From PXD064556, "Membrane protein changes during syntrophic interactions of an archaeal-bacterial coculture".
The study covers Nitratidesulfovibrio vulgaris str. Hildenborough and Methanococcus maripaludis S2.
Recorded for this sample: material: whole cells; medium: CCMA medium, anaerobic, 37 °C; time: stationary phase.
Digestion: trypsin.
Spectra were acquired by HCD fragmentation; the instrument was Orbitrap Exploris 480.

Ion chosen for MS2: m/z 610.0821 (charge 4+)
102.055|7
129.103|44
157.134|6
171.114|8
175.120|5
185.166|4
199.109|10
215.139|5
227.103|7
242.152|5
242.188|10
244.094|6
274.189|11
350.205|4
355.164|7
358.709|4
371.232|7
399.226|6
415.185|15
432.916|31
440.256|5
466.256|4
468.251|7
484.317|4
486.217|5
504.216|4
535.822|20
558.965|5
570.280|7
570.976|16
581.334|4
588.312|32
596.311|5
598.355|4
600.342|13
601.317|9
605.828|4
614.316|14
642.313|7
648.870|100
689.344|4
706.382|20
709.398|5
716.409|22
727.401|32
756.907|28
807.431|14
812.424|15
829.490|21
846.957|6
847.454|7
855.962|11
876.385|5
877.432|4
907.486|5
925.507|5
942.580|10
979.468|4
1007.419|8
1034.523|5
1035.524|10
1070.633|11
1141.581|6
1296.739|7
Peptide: IKELGGEPTTDPEGAIIKGQEVR (prob. 98%)
Calculated mass: 2436.2860 Da; Precursor mass error: +5.4 ppm; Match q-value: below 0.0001; Protein's organism: Nitratidesulfovibrio vulgaris; Observed mass: 2436.299 Da; Stretches of unproven order: I1-K2, G14-A15, G19-E21
Annotated peaks: 175.12 [y1], 274.19 [y2], 588.31 [y5], 716.41 [y6], 358.71 [y6++], 829.49 [y7], 942.58 [y8], 1070.63 [y10], 535.82 [y10++], 600.34 [y11++], 1296.74 [y12], 648.87 [y12++], 432.92 [y12+++], 706.38 [y13++], 756.91 [y14++], 807.43 [y15++], 855.96 [y16++], 570.98 [y16+++], 242.19 [b2], 371.23 [b3], 484.32 [b4], 598.36 [b6], 727.40 [b7], 925.51 [b9], 1141.58 [b11], 846.96 [y16-H2O++], 847.45 [y16-NH3++], 581.33 [b6-NH3], 709.40 [b7-H2O], 907.49 [b9-H2O], 605.83 [p-NH3++++], 171.11 [internal LG], 199.11 [internal PT], 227.10 [internal EP], 242.15 [internal GAI], 244.09 [internal GGE], 355.16 [internal PEGA], 415.19 [internal PTTD], 468.25 [internal PEGAI], 102.06 [imm(E)]